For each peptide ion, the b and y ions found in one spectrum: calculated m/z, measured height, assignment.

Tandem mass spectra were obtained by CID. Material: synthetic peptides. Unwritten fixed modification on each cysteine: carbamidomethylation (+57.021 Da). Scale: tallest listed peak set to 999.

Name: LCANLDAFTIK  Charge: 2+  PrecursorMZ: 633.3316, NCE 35
• 260.197 — 20 = y2
• 274.122 — 230 = b2
• 345.159 — 80 = b3
• 361.245 — 80 = y3
• 459.202 — 60 = b4
• 508.313 — 90 = y4
• 572.286 — 100 = b5
• 576.790 — 300 = y10(2+)
• 579.350 — 130 = y5
• 687.313 — 60 = b6
• 694.377 — 350 = y6
• 758.350 — 30 = b7
• 807.461 — 150 = y7
• 905.419 — 50 = b8
• 921.504 — 300 = y8
• 992.541 — 999 = y9
• 1006.466 — 20 = b9
• 1119.550 — 30 = b10
• 1152.572 — 20 = y10

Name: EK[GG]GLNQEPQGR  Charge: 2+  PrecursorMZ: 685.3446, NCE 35
• 232.140 — 50 = y2
• 360.199 — 20 = y3
• 372.188 — 70 = b2
• 429.209 — 10 = b3
• 457.252 — 999 = y4
• 542.293 — 20 = b4
• 586.294 — 270 = y5
• 620.823 — 180 = y10(2+)
• 656.336 — 30 = b5
• 714.353 — 150 = y6
• 784.395 — 30 = b6
• 828.396 — 270 = y7
• 913.437 — 160 = b7
• 941.480 — 50 = y8
• 998.501 — 360 = y9
• 1138.549 — 20 = b9

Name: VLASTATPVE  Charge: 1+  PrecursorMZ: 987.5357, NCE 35
• 344.182 — 195 = y3
• 371.229 — 22 = b4
• 445.229 — 500 = y4
• 472.277 — 43 = b5
• 516.266 — 43 = y5
• 543.314 — 130 = b6
• 617.314 — 87 = y6
• 644.361 — 999 = b7
• 704.346 — 217 = y7
• 741.414 — 65 = b8
• 775.383 — 130 = y8
• 840.483 — 521 = b9

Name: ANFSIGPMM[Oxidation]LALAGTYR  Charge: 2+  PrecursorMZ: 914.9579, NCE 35
• 420.188 — 17 = b4
• 439.230 — 51 = y3
• 496.251 — 169 = y4
• 533.272 — 34 = b5
• 567.289 — 119 = y5
• 590.293 — 102 = b6
• 648.826 — 34 = y12(2+)
• 680.373 — 135 = y6
• 705.368 — 51 = y13(2+)
• 748.884 — 135 = y14(2+)
• 751.410 — 85 = y7
• 822.418 — 102 = y15(2+)
• 864.494 — 51 = y8
• 879.439 — 51 = y16(2+)
• 1011.529 — 17 = y9
• 1078.506 — 17 = b10
• 1149.543 — 34 = b11
• 1239.622 — 322 = y11
• 1262.627 — 68 = b12
• 1296.644 — 999 = y12
• 1333.664 — 68 = b13
• 1409.728 — 85 = y13
• 1491.733 — 17 = b15
• 1496.760 — 51 = y14
• 1654.797 — 34 = b16

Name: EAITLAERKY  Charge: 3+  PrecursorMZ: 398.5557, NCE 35
• 155.592 — 30 = y2(2+)
• 182.081 — 10 = y1
• 201.087 — 100 = b2
• 298.164 — 10 = y4(2+)
• 314.171 — 10 = b3
• 333.682 — 140 = y5(2+)
• 390.224 — 140 = y6(2+)
• 440.748 — 509 = y7(2+)
• 497.290 — 999 = y8(2+)
• 506.793 — 20 = b9(2+)

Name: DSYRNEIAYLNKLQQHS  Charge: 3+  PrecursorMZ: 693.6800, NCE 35
• 243.109 — 130 = y2
• 318.640 — 10 = b5(2+)
• 366.130 — 20 = b3
• 370.706 — 60 = y6(2+)
• 371.167 — 70 = y3
• 383.162 — 40 = b6(2+)
• 427.728 — 100 = y7(2+)
• 439.704 — 60 = b7(2+)
• 484.270 — 160 = y8(2+)
• 499.226 — 160 = y4
• 522.231 — 80 = b4
• 556.754 — 120 = b9(2+)
• 565.801 — 130 = y9(2+)
• 601.320 — 70 = y10(2+)
• 612.310 — 609 = y5
• 613.296 — 300 = b10(2+)
• 636.274 — 110 = b5
• 657.862 — 110 = y11(2+)
• 670.318 — 40 = b11(2+)
• 722.383 — 90 = y12(2+)
• 734.365 — 70 = b12(2+)
• 740.405 — 210 = y6
• 765.316 — 400 = b6
• 779.405 — 50 = y13(2+)
• 790.907 — 519 = b13(2+)
• 854.448 — 819 = y7
• 857.455 — 30 = y14(2+)
• 878.400 — 470 = b7
• 918.966 — 759 = b15(2+)
• 938.987 — 30 = y15(2+)
• 949.437 — 999 = b8
• 967.532 — 240 = y8
• 982.503 — 10 = y16(2+)
• 987.495 — 60 = b16(2+)
• 1112.501 — 739 = b9
• 1130.595 — 110 = y9
• 1201.632 — 60 = y10
• 1225.585 — 320 = b10
• 1339.628 — 170 = b11
• 1467.723 — 10 = b12

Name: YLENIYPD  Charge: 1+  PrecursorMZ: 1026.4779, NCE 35
• 394.161 — 20 = y3
• 520.240 — 40 = b4
• 633.324 — 200 = b5
• 750.330 — 20 = y6
• 796.388 — 999 = b6
• 893.440 — 30 = b7

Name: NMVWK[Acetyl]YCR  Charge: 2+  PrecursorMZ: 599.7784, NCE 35
• 175.119 — 30 = y1
• 246.091 — 240 = b2
• 335.150 — 110 = y2
• 345.159 — 370 = b3
• 427.703 — 50 = y5(2+)
• 432.707 — 20 = b6(2+)
• 477.237 — 90 = y6(2+)
• 498.213 — 280 = y3
• 512.723 — 20 = b7(2+)
• 531.238 — 200 = b4
• 542.757 — 160 = y7(2+)
• 668.318 — 589 = y4
• 701.344 — 100 = b5
• 854.398 — 999 = y5
• 864.407 — 90 = b6
• 953.466 — 330 = y6
• 1024.438 — 100 = b7

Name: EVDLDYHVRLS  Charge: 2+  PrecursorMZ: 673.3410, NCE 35
• 219.134 — 20 = y2
• 229.118 — 50 = b2
• 306.185 — 40 = y5(2+)
• 344.145 — 160 = b3
• 375.235 — 460 = y3
• 387.716 — 120 = y6(2+)
• 436.693 — 20 = b7(2+)
• 445.230 — 80 = y7(2+)
• 457.229 — 30 = b4
• 474.303 — 430 = y4
• 486.227 — 10 = b8(2+)
• 501.772 — 420 = y8(2+)
• 559.285 — 739 = y9(2+)
• 564.278 — 719 = b9(2+)
• 572.256 — 130 = b5
• 608.820 — 130 = y10(2+)
• 611.362 — 999 = y5
• 620.820 — 559 = b10(2+)
• 735.320 — 70 = b6
• 774.426 — 639 = y6
• 872.378 — 250 = b7
• 889.453 — 609 = y7
• 971.447 — 310 = b8
• 1002.537 — 160 = y8
• 1117.564 — 260 = y9
• 1127.548 — 50 = b9

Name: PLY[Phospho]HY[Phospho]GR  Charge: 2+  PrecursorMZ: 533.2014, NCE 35
• 175.119 — 30 = y1
• 211.144 — 90 = b2
• 232.140 — 70 = y2
• 306.618 — 20 = y4(2+)
• 417.635 — 20 = b5(2+)
• 428.133 — 569 = y5(2+)
• 446.146 — 20 = b6(2+)
• 454.174 — 230 = b3
• 475.170 — 230 = y3
• 484.675 — 999 = y6(2+)
• 591.233 — 60 = b4
• 612.229 — 330 = y4
• 834.262 — 70 = b5
• 855.259 — 440 = y5
• 891.284 — 50 = b6
• 968.343 — 80 = y6

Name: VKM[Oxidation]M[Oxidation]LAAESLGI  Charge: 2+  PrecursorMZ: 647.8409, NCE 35
• 189.123 — 70 = y2
• 228.171 — 40 = b2
• 302.207 — 170 = y3
• 375.206 — 30 = b3
• 389.239 — 300 = y4
• 453.725 — 190 = b8(2+)
• 497.241 — 370 = b9(2+)
• 518.282 — 649 = y5
• 522.241 — 360 = b4
• 553.783 — 859 = b10(2+)
• 582.294 — 999 = b11(2+)
• 589.319 — 629 = y6
• 598.307 — 60 = y11(2+)
• 635.326 — 539 = b5
• 660.356 — 190 = y7
• 706.363 — 969 = b6
• 773.440 — 130 = y8
• 777.400 — 949 = b7
• 906.442 — 909 = b8
• 920.476 — 50 = y9
• 993.474 — 490 = b9
• 1067.511 — 160 = y10
• 1106.558 — 410 = b10
• 1163.580 — 100 = b11

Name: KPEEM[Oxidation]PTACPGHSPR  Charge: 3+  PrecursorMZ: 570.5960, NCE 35
• 226.155 — 65 = b2
• 248.635 — 65 = y4(2+)
• 272.172 — 65 = y2
• 277.146 — 22 = y5(2+)
• 325.672 — 304 = y6(2+)
• 355.198 — 22 = b3
• 359.204 — 152 = y3
• 405.687 — 239 = y7(2+)
• 415.192 — 109 = b7(2+)
• 441.206 — 130 = y8(2+)
• 450.710 — 109 = b8(2+)
• 484.240 — 65 = b4
• 496.263 — 130 = y4
• 530.726 — 239 = b9(2+)
• 540.256 — 217 = y10(2+)
• 553.284 — 304 = y5
• 613.774 — 65 = y11(2+)
• 631.276 — 87 = b5
• 650.337 — 999 = y6
• 676.292 — 130 = b12(2+)
• 678.295 — 87 = y12(2+)
• 719.808 — 65 = b13(2+)
• 728.328 — 22 = b6
• 742.816 — 239 = y13(2+)
• 791.343 — 630 = y14(2+)
• 810.368 — 174 = y7
• 829.376 — 43 = b7
• 881.405 — 87 = y8
• 900.413 — 174 = b8
• 1060.444 — 109 = b9

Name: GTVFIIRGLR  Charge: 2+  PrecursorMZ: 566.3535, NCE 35
• 175.119 — 430 = y1
• 258.145 — 125 = b3
• 288.203 — 111 = y2
• 307.708 — 83 = y5(2+)
• 345.224 — 749 = y3
• 364.250 — 125 = y6(2+)
• 394.245 — 28 = b7(2+)
• 405.213 — 208 = b4
• 422.756 — 14 = b8(2+)
• 437.785 — 472 = y7(2+)
• 479.298 — 55 = b9(2+)
• 487.319 — 333 = y8(2+)
• 501.326 — 180 = y4
• 518.297 — 153 = b5
• 537.843 — 194 = y9(2+)
• 614.410 — 278 = y5
• 631.381 — 28 = b6
• 727.494 — 194 = y6
• 787.482 — 402 = b7
• 844.504 — 139 = b8
• 874.562 — 180 = y7
• 957.588 — 999 = b9
• 973.631 — 28 = y8

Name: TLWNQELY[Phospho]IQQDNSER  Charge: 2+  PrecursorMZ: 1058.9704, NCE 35
• 391.194 — 100 = y3
• 401.218 — 20 = b3
• 495.236 — 20 = y8(2+)
• 505.237 — 140 = y4
• 515.261 — 40 = b4
• 616.751 — 40 = y9(2+)
• 620.263 — 250 = y5
• 643.320 — 100 = b5
• 748.322 — 490 = y6
• 772.362 — 240 = b6
• 801.843 — 50 = y12(2+)
• 858.865 — 260 = y13(2+)
• 876.381 — 999 = y7
• 885.446 — 270 = b7
• 951.905 — 979 = y14(2+)
• 989.465 — 869 = y8
• 1008.447 — 639 = y15(2+)
• 1128.476 — 400 = b8
• 1232.494 — 689 = y9
• 1241.560 — 529 = b9
• 1345.578 — 529 = y10
• 1369.619 — 250 = b10
• 1474.621 — 140 = y11
• 1497.677 — 190 = b11
• 1602.680 — 40 = y12
• 1612.704 — 80 = b12
• 1716.723 — 80 = y13
• 1726.747 — 40 = b13
• 1813.779 — 20 = b14
• 1942.822 — 70 = b15